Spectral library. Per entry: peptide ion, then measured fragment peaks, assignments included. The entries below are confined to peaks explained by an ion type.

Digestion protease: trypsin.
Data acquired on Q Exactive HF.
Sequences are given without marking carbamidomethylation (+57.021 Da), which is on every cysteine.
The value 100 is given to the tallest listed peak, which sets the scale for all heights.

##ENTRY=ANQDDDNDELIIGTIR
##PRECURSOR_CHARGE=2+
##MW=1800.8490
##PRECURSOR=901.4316
# ProductMz,Int.,assignment
169.060,6,b2-NH3+
175.118,31,y1+
186.087,8,b2+
231.062,6,internal DD
244.092,9,internal QD
271.175,6,y2-NH3+
288.201,10,y2+
297.121,5,b3-NH3+
314.144,7,b3+
389.250,8,y3+
446.271,100,y4+
559.353,79,y5+
672.437,38,y6+
785.522,26,y7+
914.567,32,y8+
1029.594,8,y9+
1143.642,21,y10+
1144.644,30,y10+ isotope
1258.657,21,y11+
1373.676,12,y12+
1488.709,33,y13+
$$$$
P(correct): 0.99